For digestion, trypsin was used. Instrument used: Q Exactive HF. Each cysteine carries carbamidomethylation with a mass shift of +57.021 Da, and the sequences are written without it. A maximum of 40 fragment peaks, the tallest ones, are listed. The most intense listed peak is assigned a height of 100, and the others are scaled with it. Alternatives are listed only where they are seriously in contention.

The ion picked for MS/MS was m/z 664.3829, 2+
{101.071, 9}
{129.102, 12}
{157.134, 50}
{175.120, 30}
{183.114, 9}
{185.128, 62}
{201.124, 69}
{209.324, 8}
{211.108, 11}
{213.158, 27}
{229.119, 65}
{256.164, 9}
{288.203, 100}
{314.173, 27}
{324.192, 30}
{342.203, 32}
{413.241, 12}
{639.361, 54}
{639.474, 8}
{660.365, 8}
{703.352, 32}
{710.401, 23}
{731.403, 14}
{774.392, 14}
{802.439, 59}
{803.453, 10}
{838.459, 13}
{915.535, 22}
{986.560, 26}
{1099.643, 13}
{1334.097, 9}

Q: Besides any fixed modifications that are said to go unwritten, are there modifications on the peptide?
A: None.

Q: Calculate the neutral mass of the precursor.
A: Applying (m/z − 1.00728) × 2 yields 1326.751 Da.

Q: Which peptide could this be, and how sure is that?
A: EVIALAAEKDLR
Reliability: very high, 99%

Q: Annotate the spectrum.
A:
y2	288.203
a2	201.124
b2	229.119
int. IA	185.128
y7	802.439
int. IA-CO	157.134
b3	342.203
b3-H2O	324.192
y1	175.120
int. VI	213.158
y9	986.560
y8	915.535
y6	731.403
y10	1099.643
b4	413.241
b2-H2O	211.108
int. ALA	256.164
y5	660.365

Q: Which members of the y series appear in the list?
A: y1, y2, y5, y6, y7, y8, y9 and y10.

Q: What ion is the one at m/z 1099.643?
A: That peak, m/z 1099.643, is y10: the last 10 residues (IALAAEKDLR), charge 1+.